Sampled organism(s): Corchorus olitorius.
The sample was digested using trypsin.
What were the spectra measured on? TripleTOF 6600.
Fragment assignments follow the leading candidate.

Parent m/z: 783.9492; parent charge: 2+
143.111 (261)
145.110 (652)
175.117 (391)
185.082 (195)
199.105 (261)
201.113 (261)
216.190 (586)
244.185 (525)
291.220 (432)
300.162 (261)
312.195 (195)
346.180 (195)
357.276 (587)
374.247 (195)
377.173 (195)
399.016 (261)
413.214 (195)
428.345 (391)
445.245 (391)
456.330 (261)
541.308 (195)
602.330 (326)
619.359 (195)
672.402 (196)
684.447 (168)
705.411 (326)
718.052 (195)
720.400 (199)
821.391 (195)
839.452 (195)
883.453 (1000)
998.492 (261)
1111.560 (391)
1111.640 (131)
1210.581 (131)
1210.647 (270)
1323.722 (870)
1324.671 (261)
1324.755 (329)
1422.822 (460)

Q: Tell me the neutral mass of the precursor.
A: Using (m/z − 1.00728) × 2, the mass is 1565.884 Da.

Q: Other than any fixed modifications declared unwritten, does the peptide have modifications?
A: Yes. To report: an iTRAQ 4-plex tag on the N-terminus.

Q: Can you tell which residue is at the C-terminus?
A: Arginine, i.e. R.

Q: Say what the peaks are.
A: {"cleaved tag": 145.110, "y1": 175.117, "int(TP)": 199.105, "a1": 216.190, "b1": 244.185, "int(PTF)": 346.180, "b2": 357.276, "a3": 428.345, "int(PTFV)": 445.245, "b3": 456.330, "y5-NH3": 602.330, "y5": 619.359, "b5": 684.447, "y6": 720.400, "y7": 883.453, "y8": 998.492, "y9": 1111.560, "y10": 1210.647, "y11": 1323.722}

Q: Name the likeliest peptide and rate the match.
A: [iTRAQ4plex]-VLVIDYTPTFVR 99%

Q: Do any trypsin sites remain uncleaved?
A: Zero.

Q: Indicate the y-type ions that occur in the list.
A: y1, y5, y6, y7, y8, y9, y10 and y11.